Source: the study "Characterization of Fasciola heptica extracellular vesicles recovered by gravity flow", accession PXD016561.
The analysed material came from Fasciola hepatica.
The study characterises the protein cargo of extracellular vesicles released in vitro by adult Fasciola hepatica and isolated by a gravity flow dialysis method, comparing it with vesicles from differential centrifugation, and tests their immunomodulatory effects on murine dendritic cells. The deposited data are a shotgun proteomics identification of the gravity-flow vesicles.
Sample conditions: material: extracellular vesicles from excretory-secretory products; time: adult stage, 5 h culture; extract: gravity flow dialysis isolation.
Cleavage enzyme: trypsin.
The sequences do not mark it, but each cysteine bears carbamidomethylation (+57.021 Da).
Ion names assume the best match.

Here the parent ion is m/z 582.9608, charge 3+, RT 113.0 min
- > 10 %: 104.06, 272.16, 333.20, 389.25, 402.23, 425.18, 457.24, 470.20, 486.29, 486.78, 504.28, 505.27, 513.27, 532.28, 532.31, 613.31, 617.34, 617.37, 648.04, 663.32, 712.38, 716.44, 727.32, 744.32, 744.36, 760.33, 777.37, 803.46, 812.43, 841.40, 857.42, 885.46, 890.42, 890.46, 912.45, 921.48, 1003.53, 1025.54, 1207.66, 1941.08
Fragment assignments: 777.37: y7 | 532.28: y5 | 613.31: b6 | 890.46: y8 | 857.42: b8 | 663.32: y6 | 1003.53: y9 | 727.32: b7-NH3 | 760.33: y7-NH3 | 104.06: imm M | 333.20: y3
Top candidate: AQAVENMLINMAQTGR
Estimated probability: 90%
PTMs: none; Monoisotopic mass: 1745.8553 Da; From protein: Programmed cell death protein 5 (D915_003843, A0A4E0RVI9); Order taken from the database: A1-N6, A12-Q13, T14-R16